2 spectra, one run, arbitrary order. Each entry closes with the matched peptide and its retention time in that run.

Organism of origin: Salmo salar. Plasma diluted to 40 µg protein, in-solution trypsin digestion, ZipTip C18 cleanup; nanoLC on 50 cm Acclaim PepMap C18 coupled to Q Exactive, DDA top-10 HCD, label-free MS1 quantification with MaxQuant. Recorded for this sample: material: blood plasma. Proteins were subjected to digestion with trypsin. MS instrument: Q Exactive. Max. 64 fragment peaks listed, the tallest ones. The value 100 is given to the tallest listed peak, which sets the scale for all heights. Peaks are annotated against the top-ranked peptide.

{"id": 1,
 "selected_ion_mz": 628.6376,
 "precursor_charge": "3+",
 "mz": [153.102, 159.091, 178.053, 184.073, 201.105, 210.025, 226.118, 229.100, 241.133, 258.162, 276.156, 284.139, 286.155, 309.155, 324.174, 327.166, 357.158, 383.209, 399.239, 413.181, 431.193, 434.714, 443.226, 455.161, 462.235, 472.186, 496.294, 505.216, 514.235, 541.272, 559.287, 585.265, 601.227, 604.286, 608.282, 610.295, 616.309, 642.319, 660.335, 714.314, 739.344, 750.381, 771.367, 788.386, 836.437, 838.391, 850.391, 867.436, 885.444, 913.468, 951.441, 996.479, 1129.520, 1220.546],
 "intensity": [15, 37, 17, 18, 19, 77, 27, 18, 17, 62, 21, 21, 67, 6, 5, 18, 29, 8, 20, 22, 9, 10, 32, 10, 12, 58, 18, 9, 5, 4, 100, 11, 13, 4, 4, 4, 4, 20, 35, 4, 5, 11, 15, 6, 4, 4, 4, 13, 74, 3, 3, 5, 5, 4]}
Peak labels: y2 (276.156) | y3 (462.235) | y4 (559.287) | y5 (660.335) | y6 (788.386) | y7 (885.444) | y7++ (443.226) | y9 (1129.520) | b2 (286.155) | b3 (399.239) | b4 (496.294) | y4-H2O (541.272) | y5-H2O (642.319) | y6-NH3 (771.367) | y7-H2O (867.436) | y7-NH3++ (434.714) | y8-H2O (996.479) | a2 (258.162) | int(PM-CO) (201.105) | int(PQ) (226.118) | int(PM) (229.100) | int(PW) (284.139) | int(PQT-H2O) (309.155) | int(PQT) (327.166) | int(PMQ) (357.158) | int(PWE) (413.181) | int(PMQD) (472.186) | int(PMQDE) (601.227) | int(PQTPW) (610.295) | int(PQTPWE) (739.344) | imm W (159.091)
Rank 1: WVLPMQDEPQTPWEK (confident)
RT (min): 106.2

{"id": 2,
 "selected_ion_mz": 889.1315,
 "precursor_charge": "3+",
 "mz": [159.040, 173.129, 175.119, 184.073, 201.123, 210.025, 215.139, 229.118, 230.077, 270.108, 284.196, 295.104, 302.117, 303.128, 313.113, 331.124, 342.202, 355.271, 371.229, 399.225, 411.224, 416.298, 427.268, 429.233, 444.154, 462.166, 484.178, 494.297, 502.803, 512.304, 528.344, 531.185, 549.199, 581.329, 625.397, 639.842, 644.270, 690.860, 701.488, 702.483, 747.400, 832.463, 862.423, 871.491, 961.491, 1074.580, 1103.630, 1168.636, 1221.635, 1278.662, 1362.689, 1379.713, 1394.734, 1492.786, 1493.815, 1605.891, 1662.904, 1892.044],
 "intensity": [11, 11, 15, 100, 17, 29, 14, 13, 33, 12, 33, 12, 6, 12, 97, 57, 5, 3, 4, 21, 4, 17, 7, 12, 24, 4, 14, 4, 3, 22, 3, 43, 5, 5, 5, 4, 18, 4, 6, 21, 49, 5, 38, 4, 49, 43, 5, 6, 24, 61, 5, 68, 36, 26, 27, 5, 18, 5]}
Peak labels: y1 (175.119) | y3 (416.298) | y6 (747.400) | y7 (862.423) | y8 (961.491) | y9 (1074.580) | y10 (1221.635) | y11 (1278.662) | y11++ (639.842) | y12 (1379.713) | y13 (1492.786) | y14 (1605.891) | y15 (1662.904) | b1 (159.040) | b2 (230.077) | b3 (331.124) | b4 (462.166) | b5 (549.199) | y12-NH3 (1362.689) | b3-H2O (313.113) | b4-H2O (444.154) | b5-H2O (531.185) | b6-H2O (644.270) | a3 (303.128) | int(SI-CO) (173.129) | int(SI) (201.123) | int(LT) (215.139) | int(LD) (229.118) | int(IGL) (284.196) | int(ILD) (342.202) | int(LDIG) (399.225) | int(SILD) (429.233)
Rank 1: [Carbamyl]-DATMSILDIGLLTGFIVDTDDLKR (probable)
RT (min): 162.4